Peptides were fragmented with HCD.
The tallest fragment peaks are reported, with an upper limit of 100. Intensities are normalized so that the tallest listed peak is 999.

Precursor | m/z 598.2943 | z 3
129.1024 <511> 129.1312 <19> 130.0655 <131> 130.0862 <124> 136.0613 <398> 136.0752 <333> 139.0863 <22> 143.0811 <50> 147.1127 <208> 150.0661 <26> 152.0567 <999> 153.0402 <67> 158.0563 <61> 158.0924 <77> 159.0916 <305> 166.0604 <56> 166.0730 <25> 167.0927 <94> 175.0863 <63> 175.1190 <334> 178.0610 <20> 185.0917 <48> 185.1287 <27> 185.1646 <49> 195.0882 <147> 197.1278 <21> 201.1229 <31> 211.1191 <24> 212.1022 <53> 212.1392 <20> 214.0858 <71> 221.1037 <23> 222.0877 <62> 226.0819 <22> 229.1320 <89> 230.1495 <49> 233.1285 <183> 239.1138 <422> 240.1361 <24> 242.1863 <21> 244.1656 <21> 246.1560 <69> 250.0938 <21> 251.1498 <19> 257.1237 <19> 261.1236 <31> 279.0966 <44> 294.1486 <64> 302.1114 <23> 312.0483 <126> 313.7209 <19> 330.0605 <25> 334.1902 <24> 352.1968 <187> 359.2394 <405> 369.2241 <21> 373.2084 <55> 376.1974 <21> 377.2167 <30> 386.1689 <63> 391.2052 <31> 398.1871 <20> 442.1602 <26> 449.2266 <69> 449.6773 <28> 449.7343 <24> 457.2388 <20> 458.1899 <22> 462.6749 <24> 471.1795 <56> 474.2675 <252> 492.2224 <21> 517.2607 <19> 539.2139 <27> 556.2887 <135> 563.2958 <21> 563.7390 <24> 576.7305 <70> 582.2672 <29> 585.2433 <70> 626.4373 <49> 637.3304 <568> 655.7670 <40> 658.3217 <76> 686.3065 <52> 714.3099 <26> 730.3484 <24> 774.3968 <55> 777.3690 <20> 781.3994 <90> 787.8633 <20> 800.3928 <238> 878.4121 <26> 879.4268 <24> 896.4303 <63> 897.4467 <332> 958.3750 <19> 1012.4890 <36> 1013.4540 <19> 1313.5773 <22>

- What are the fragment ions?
  136.0752 imm. Y, 158.0924 y(1)-NH3, 159.0916 imm. W, 175.1190 y(1), 185.1287 int. IA, 211.1191 a(2), 221.1037 b(2)-H2O, 229.1320 y(2)-NH3, 233.1285 int. PY-CO, 239.1138 b(2), 242.1863 int. LK, 246.1560 y(2), 251.1498 int. HL, 261.1236 int. PY, 279.0966 int. YD, 302.1114 int. WD, 334.1902 b(3)-H2O, 352.1968 b(3), 359.2394 y(3), 391.2052 b(6)++, 442.1602 int. YYD, 449.2266 y(7)++, 457.2388 y(4)-NH3, 474.2675 y(4), 539.2139 int. DPYY, 637.3304 y(5), 781.3994 b(6), 800.3928 y(6), 878.4121 b(7)-H2O, 896.4303 b(7), 897.4467 y(7), 1313.5773 y(10)

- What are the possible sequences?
    THLKWDDPYYDIAR (99%)

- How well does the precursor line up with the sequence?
  That is an error of +1.7 ppm, since the calculated m/z is 598.2933.

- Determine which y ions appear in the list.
  y1, y2, y3, y4, y5, y6, y7 and y10.

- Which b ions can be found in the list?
  b2, b3, b6 and b7.

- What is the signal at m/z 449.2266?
  Ion y(7)++ is the peak at m/z 449.2266: the last 7 residues (PYYDIAR), charge 2+.